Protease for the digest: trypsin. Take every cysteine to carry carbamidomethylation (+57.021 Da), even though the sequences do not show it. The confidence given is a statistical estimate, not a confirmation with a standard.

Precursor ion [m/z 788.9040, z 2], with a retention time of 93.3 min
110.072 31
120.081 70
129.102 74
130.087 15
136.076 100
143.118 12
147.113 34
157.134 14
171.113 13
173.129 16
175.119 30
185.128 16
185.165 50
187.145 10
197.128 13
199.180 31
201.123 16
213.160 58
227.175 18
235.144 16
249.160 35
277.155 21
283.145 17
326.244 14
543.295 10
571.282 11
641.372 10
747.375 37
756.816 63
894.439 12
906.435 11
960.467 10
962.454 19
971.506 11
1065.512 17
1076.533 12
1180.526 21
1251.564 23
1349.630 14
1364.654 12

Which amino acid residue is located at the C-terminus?
Lysine (K).

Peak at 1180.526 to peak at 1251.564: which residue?
The separation is 71.038, consistent with alanine (A) at residue mass 71.037.

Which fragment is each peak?
imm F at 120.081; y1-H2O at 129.102; y1-NH3 at 130.087; y1 at 147.113; a2 at 185.165; b2 at 213.160; b3 at 326.244; y7 at 747.375; y8 at 894.439; y10 at 1065.512; y11 at 1180.526; y12 at 1251.564; y13 at 1364.654

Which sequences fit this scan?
{"LVIADGNFPVESMGK": "99%"}

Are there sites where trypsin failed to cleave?
None present.

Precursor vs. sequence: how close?
-2.0 ppm, based on a calculated m/z of 788.9056.

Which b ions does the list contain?
b2 and b3.

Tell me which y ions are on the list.
y1, y7, y8, y10, y11, y12 and y13.